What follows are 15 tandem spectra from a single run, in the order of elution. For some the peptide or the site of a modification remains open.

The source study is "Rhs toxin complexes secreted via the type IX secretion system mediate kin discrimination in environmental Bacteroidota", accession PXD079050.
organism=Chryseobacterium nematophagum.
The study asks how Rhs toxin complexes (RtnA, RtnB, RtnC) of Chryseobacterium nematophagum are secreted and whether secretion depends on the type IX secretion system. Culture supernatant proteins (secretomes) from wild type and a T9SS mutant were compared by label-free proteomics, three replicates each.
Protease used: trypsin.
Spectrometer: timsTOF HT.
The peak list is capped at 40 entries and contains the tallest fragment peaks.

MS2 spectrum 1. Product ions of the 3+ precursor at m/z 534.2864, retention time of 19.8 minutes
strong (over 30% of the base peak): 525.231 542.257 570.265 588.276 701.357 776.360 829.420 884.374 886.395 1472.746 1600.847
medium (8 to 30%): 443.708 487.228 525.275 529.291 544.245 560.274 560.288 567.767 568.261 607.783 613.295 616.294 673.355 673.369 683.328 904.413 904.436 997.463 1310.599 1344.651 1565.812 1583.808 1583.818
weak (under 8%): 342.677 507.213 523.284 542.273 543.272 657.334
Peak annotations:
- y9++, 567.767
- y10-NH3++, 607.783
- y10++, 616.294
- y7+, 884.374
- y8+, 997.463
- y11+, 1344.651
- y12+, 1472.746
- p+, 1600.847
Proposed sequence: KKLPHLDSYNETR
Conf.: 0.90
Backbone bonds with an ion: 6 of 12

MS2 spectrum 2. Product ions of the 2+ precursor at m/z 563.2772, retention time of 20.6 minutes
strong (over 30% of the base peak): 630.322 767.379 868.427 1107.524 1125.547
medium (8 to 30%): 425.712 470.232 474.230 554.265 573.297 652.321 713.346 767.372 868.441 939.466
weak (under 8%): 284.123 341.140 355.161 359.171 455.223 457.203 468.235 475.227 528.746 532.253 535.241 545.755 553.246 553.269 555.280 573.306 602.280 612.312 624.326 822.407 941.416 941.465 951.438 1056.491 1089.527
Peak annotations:
- b3+, 359.171
- y8-H2O++, 425.712
- y4-NH3+, 457.203
- y9++, 470.232
- y4+, 474.230
- b5-H2O+, 535.241
- b5+, 553.246
- p-H2O++, 554.265
- y5-H2O+, 555.280
- y5+, 573.297
- y6-H2O+, 612.312
- a6+, 624.326
- y6+, 630.322
- b6+, 652.321
- y7+, 767.379
- y8+, 868.427
- y9+, 939.466
- b9+, 951.438
- p+, 1125.547
Proposed sequence: WATHGVPSDR
Conf.: 0.99
Backbone bonds with an ion: 7 of 9

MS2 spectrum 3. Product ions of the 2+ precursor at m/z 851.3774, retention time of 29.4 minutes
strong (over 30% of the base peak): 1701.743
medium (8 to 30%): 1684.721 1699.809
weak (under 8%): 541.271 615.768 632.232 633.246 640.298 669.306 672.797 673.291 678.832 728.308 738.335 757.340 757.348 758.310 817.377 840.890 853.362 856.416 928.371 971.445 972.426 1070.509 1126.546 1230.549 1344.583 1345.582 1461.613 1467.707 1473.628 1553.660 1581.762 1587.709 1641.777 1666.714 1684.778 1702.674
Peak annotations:
- y4+, 541.271
- y10++, 615.768
- b5+, 632.232
- y11++, 672.797
- y12-H2O++, 728.308
- y6+, 757.348
- y7+, 856.416
- b8-NH3+, 928.371
- y8+, 971.445
- y9+, 1070.509
- y10+, 1230.549
- y11+, 1344.583
- y12+, 1473.628
- p+, 1701.743
Proposed sequence: DLENC(cam)VDVSEHQEK
Conf.: 0.99
Backbone bonds with an ion: 8 of 13

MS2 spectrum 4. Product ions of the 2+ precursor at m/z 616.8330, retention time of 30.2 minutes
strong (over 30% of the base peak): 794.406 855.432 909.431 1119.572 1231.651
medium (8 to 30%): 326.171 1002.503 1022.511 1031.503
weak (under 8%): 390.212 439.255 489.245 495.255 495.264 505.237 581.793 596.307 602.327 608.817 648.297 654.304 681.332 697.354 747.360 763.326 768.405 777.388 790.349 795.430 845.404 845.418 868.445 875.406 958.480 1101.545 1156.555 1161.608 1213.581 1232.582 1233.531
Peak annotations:
- internal PID, 326.171
- b4+, 439.255
- y4+, 495.255
- y5+, 596.307
- internal PTTGYQ, 648.297
- y6+, 697.354
- y7-NH3+, 777.388
- y7+, 794.406
- b8+, 795.430
- y8+, 909.431
- b9+, 958.480
- y9+, 1022.511
- y10-H2O+, 1101.545
- y10+, 1119.572
Proposed sequence: IPIDPTTGYQK
Conf.: 0.99
Backbone bonds with an ion: 9 of 10

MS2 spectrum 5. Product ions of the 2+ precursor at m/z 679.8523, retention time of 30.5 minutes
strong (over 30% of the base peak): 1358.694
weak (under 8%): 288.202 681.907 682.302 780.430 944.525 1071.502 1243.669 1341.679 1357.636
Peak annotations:
- y2+, 288.202
- b6-H2O+, 682.302
- y7+, 944.525
- b9+, 1071.502
- y10+, 1243.669
- p+, 1358.694
Proposed sequence: DLADREEIEIR
Conf.: 0.90
Backbone bonds with an ion: 3 of 10

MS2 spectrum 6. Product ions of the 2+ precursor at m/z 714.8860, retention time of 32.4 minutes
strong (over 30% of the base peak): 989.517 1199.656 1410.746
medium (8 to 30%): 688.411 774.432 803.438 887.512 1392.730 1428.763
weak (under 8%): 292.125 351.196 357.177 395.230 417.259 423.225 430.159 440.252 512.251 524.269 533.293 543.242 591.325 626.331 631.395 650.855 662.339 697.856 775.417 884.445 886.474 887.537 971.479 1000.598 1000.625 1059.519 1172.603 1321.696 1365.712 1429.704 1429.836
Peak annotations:
- y4+, 417.259
- b4-NH3+, 423.225
- b4+, 440.252
- internal PIWD, 512.251
- y11-H2O++, 591.325
- b5+, 626.331
- y6+, 631.395
- y12++, 650.855
- y7+, 688.411
- y8+, 803.438
- y9+, 989.517
- y11+, 1199.656
- p+, 1428.763
Proposed sequence: QTPIWDGTLGGKR
Conf.: 0.99
Backbone bonds with an ion: 7 of 12

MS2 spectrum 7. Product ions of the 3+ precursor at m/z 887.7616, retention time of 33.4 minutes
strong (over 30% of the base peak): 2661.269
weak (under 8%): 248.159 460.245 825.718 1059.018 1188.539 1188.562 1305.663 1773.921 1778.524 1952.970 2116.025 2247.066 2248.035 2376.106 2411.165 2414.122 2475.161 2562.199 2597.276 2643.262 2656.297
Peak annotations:
- y2+, 248.159
- y4+, 460.245
- y21++, 1188.562
- y12+, 1305.663
- y18+, 1952.970
- y19+, 2116.025
- y20+, 2247.066
- y21+, 2376.106
- y22-CH4SO+, 2411.165
- b22+, 2414.122
- y22+, 2475.161
- y23+, 2562.199
- p+, 2661.269
Proposed sequence: VSVEMYDM(ox)SGKLVSSEDKISPDTK
Conf.: 0.80
Runners-up: VSVEM(ox)YDMSGKLVSSEDKISPDTK, probability 0.10
Same sequence; the site is what is uncertain.

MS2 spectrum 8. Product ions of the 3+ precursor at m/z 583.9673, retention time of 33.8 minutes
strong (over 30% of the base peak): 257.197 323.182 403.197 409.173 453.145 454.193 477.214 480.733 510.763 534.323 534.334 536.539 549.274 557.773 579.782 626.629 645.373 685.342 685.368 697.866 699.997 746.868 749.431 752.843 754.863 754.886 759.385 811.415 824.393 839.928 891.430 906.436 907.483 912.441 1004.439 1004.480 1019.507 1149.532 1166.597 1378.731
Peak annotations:
- y2-H2O+, 257.197
- y6-NH3++, 323.182
- b5-NH3+, 454.193
- y5+, 534.323
- y13++, 754.863
- y7-H2O+, 759.385
- y14++, 811.415
- y15++, 839.928
- y9+, 1019.507
- y10-NH3+, 1149.532
- y10+, 1166.597
Proposed sequence: AGLDNLFNQDQTSAKK
Conf.: 0.90
Backbone bonds with an ion: 6 of 15

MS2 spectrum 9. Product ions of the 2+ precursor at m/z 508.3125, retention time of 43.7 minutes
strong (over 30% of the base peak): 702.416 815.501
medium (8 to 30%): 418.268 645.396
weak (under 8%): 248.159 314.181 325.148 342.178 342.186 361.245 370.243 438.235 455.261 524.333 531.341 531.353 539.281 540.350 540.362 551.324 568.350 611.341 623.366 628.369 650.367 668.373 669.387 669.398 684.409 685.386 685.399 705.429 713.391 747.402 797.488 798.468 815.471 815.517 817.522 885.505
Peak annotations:
- y2+, 248.159
- y4+, 418.268
- y5+, 531.353
- y6-NH3+, 628.369
- y6+, 645.396
- b6+, 669.398
Proposed sequence: EKINLAVTK
Conf.: 0.90
Backbone bonds with an ion: 5 of 8

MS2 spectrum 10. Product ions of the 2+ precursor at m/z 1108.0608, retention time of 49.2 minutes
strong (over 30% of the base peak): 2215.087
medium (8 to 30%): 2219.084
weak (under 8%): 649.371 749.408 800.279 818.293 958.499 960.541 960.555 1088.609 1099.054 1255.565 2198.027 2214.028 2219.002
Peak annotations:
- y6+, 649.371
- b8-H2O+, 800.279
- b8+, 818.293
- y9+, 960.555
- y10+, 1088.609
- p-H2O++, 1099.054
- b12+, 1255.565
Proposed sequence: VDSPDGC(cam)SPVIQPLTFNIGAK
Conf.: 0.60
Runners-up: something unlisted, probability 0.40

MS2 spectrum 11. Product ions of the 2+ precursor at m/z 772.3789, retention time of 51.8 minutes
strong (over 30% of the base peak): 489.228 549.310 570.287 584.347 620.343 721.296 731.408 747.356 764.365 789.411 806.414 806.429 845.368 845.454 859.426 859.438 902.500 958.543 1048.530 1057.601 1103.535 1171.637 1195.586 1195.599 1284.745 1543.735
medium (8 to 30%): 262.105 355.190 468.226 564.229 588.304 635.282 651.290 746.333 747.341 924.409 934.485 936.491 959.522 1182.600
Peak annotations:
- y5+, 549.310
- y6+, 620.343
- b7-NH3+, 721.296
- y7-NH3+, 789.411
- y7+, 806.429
- b8+, 924.409
- y8+, 934.485
- y9+, 1048.530
- y10+, 1195.599
- p+, 1543.735
Proposed sequence: SGGFFNQWAMLASK
Conf.: 0.90
Backbone bonds with an ion: 6 of 13

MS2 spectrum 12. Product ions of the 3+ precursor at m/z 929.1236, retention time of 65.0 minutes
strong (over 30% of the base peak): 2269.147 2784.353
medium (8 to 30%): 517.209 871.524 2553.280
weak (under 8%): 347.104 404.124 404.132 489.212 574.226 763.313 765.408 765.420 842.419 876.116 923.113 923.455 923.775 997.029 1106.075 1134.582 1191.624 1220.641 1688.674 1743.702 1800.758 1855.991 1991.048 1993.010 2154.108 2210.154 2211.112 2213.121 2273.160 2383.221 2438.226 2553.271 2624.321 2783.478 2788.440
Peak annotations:
- y8+, 871.524
- p-H2O+++, 923.113
- p-NH3+++, 923.455
- y22++, 1220.641
- b15+, 1688.674
- y21+, 2383.221
Proposed sequence: C(cam)ANGTGGYC(cam)DNLLEYLLPDKLLGTK
Conf.: 0.60
Runners-up: something unlisted, probability 0.40

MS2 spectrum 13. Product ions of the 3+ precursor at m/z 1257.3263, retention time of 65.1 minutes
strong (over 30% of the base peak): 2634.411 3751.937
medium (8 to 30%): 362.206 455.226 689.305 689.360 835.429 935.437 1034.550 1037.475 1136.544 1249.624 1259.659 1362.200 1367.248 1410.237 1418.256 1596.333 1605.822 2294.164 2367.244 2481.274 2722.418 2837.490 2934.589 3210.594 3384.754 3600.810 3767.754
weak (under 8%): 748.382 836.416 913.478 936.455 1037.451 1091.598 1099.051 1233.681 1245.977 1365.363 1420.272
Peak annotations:
- y3+, 362.206
- b5-H2O+, 455.226
- b7+, 689.305
- y13++, 689.360
- y7+, 748.382
- y17++, 913.478
- b9+, 935.437
- y19++, 1034.550
- y10+, 1037.475
- y11+, 1136.544
- y12+, 1249.624
- b25++, 1367.248
- y26++, 1418.256
- b21+, 2294.164
- y23+, 2481.274
- b24+, 2634.411
- y25+, 2722.418
- y27+, 2934.589
- y31+, 3384.754
Proposed sequence: AVNTSTDFVIQLDNAIKNSYVVKIVSDSGETVNTK
Conf.: 0.90
Backbone bonds with an ion: 15 of 34

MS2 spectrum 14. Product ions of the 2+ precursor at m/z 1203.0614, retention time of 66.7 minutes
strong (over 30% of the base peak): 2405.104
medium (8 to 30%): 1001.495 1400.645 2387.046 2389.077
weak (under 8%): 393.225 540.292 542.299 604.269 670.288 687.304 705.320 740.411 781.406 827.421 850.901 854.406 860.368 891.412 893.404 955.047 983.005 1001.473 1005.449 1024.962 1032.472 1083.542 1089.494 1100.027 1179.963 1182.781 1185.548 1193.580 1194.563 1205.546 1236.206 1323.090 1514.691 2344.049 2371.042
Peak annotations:
- y3+, 393.225
- y4+, 540.292
- b5+, 604.269
- b6-H2O+, 687.304
- b6+, 705.320
- y14++, 850.901
- y7+, 854.406
- b7+, 891.412
- y8+, 1001.473
- b8+, 1005.449
- y9-NH3+, 1083.542
- y12+, 1400.645
- y13+, 1514.691
- p+, 2405.104
Proposed sequence: DLNFNTWNADNVFNEAFFAR
Conf.: 0.90
Backbone bonds with an ion: 8 of 19

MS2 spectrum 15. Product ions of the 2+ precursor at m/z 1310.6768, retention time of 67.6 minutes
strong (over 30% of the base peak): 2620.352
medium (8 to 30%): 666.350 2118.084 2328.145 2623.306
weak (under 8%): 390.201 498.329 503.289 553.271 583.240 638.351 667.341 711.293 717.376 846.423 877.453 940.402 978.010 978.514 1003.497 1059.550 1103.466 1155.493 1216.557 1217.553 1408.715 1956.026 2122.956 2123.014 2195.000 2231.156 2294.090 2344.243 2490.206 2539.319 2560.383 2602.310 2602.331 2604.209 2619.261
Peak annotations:
- b3+, 390.201
- b4+, 503.289
- a5+, 638.351
- b5+, 666.350
- y7+, 717.376
- y8+, 846.423
- b7+, 877.453
- y18++, 978.010
- y18++ isotope, 978.514
- y19++, 1059.550
- y19+, 2118.084
- y20+, 2231.156
- y21+, 2344.243
- p+, 2620.352
Proposed sequence: EFIIYPNPVVENLFVEGEVGEVK
Conf.: 0.90
Backbone bonds with an ion: 7 of 22